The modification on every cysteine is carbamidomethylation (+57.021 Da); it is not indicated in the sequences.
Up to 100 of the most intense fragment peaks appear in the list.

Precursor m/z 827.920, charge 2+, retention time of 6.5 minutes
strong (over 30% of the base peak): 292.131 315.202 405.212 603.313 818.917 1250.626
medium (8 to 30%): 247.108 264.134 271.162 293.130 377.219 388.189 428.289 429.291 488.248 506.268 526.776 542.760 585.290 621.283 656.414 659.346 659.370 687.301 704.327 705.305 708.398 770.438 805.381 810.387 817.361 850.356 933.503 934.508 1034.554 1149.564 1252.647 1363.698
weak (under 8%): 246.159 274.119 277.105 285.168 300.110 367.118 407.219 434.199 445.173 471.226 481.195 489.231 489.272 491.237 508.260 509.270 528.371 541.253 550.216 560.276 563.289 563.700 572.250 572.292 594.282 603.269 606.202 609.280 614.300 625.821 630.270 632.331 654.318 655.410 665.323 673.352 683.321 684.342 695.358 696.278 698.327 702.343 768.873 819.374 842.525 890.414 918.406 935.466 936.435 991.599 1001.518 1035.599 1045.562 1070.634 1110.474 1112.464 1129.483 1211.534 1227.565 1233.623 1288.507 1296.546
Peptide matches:
  QYITDTYN[Deamidated]GAVIPAK (prob. 98%)
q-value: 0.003
Protein's organism: Acetivibrio thermocellus
Neutral mass: 1653.825 Da
Order not shown by the fragments: Q1-Y2, G9-V11, P13-K15
Peak assignments: 315.20: y3; 818.92: precursor-18^2; 405.21: b3; 292.13: b2; 1250.63: y12; 1034.55: y10; 264.13: a2; 621.28: b5; 934.51: y9 isotope; 770.44: y8; 933.50: y9; 388.19: b3-17; 705.31: b6-17; 1149.56: y11; 506.27: b4; 1363.70: y13; 428.29: y4; 488.25: b4-18; 377.22: a3; 704.33: b6-18; 603.27: b5-18; 481.20: internal-TDTY; 655.41: y7; 673.35: y13-18^2; 489.23: b4-17; 1227.57: b11; 509.27: y10-17^2; 1233.62: y12-17; 274.12: b2-18; 625.82: y12^2; 1110.47: b10-18

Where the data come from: The analysed material came from Acetivibrio thermocellus DSM 2360. Conditions of this sample: strain: DSM 2360; material: secretome; medium: MTC medium with cellobiose. For digestion, trypsin was used. What were the spectra measured on? timsTOF HT.